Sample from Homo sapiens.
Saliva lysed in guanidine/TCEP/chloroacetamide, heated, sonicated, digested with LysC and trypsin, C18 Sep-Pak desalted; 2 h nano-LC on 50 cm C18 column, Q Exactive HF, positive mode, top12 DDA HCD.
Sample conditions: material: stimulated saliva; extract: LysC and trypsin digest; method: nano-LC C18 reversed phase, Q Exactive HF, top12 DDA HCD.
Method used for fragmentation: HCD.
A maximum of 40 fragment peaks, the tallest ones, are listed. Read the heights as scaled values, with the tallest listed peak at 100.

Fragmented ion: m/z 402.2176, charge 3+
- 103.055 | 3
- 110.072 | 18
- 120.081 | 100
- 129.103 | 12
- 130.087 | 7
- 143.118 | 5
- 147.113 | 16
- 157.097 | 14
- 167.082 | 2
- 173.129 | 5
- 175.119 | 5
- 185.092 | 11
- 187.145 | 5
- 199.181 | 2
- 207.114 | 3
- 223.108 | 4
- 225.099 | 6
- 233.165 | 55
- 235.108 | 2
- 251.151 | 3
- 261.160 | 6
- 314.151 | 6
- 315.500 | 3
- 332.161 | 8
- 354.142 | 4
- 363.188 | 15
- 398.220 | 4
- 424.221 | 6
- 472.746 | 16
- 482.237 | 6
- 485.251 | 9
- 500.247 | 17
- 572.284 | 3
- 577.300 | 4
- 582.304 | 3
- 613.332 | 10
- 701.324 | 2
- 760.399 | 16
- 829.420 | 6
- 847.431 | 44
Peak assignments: 147.113 y1 | 363.188 y3 | 500.247 y4 | 613.332 y5 | 760.399 y6 | 847.431 y7 | 424.221 y7(2+) | 472.746 y8(2+) | 315.500 y8(3+) | 261.160 b2 | 129.103 y1-H2O | 130.087 y1-NH3 | 482.237 y4-H2O | 829.420 y7-H2O | 233.165 a2 | 157.097 PS-CO internal | 167.082 PS-H2O internal | 185.092 PS internal | 207.114 SF-CO internal | 225.099 HS internal | 235.108 SF internal | 251.151 IH internal | 314.151 FPS-H2O internal | 332.161 FPS internal | 354.142 HSQ[Deamidated] internal | 398.220 FIH internal | 485.251 SFIH internal | 582.304 PSFIH internal | 110.072 imm H | 120.081 imm F
Candidate: LFPSFIHSQ[Deamidated]K [0.99]
Modified residues: deamidation on Q9 | Explained intensity: 92% | Backbone bonds with an ion: 7 of 9 | Protein's organism: Homo sapiens | Measured neutral mass: 1203.631 Da | Stretches of unproven order: L1-F2, S8-Q9